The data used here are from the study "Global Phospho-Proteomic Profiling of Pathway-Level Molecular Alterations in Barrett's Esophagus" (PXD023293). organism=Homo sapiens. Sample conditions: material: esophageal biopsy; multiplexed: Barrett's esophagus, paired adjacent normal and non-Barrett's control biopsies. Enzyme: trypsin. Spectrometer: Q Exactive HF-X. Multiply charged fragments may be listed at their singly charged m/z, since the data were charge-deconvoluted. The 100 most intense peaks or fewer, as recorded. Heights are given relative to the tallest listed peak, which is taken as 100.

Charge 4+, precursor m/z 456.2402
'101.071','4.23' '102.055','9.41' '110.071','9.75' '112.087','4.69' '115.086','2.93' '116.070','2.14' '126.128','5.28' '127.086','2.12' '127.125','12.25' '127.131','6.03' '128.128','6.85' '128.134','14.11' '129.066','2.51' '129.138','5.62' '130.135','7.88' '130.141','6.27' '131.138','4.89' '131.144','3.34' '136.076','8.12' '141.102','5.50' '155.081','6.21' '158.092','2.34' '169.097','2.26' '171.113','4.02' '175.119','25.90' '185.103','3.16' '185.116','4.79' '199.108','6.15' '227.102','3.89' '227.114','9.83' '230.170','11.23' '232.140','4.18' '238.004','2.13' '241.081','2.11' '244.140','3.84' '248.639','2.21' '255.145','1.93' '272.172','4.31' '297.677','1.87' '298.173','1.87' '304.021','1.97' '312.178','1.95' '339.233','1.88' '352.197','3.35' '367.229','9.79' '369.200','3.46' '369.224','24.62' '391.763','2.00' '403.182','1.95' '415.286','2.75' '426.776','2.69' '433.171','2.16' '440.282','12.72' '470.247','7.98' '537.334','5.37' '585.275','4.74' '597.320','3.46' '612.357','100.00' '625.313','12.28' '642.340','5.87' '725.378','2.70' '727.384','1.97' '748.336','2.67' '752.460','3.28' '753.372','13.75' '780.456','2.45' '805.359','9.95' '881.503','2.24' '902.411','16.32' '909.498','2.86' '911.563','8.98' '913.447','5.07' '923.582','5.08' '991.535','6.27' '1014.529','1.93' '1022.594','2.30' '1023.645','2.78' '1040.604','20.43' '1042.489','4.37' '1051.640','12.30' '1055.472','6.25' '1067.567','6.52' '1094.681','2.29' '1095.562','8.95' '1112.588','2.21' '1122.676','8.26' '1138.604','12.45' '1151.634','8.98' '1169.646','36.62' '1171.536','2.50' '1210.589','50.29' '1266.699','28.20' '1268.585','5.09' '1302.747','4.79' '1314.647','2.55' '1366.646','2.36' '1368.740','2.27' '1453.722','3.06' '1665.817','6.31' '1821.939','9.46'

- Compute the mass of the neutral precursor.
  It is 1820.932 Da, since (m/z − 1.00728) × 4 gives that value.

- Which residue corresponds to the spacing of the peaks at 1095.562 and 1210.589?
  gap=115.027; residue=aspartate (D); residue mass=115.027

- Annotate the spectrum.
  y(5)	612.357
b(9)	1210.589
y(1)	175.119
y(3)	369.224
reporter	128.134
b(2)-NH3	440.282
reporter	127.125
intact tag	230.170
p	1821.939
imm. E	102.055
b(8)	1095.562
reporter	130.135
reporter	128.128
a(8)	1067.567
reporter	130.141
reporter	127.131
reporter	129.138
b(3)-NH3	537.334
reporter	126.128
y(11)	1268.585
y(8)	913.447
reporter	131.138
y(3)++	185.116
imm. R-NH3	112.087
y(9)	1042.489
y(2)	272.172
y(3)-NH3	352.197
reporter	131.144
a(5)	752.460
b(11)	1453.722
b(6)	909.498
y(10)	1171.536
b(5)	780.456
y(1)-NH3	158.092
a(6)	881.503
y(6)	727.384
y(2)-NH3	255.145
y(5)-H2O++	297.677
y(5)-NH3++	298.173

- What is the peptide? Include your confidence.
  (tmt)-ARPPEEGEDSRPPR (99%)

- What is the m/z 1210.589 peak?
  m/z 1210.589 is due to b(9), that is, the first 9 residues (ARPPEEGED), charge 1+.

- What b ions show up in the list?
  b5, b6, b8, b9 and b11.

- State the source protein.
  Histone-lysine N-methyltransferase 2D (KMT2D, O14686), residues 4965 to 4978.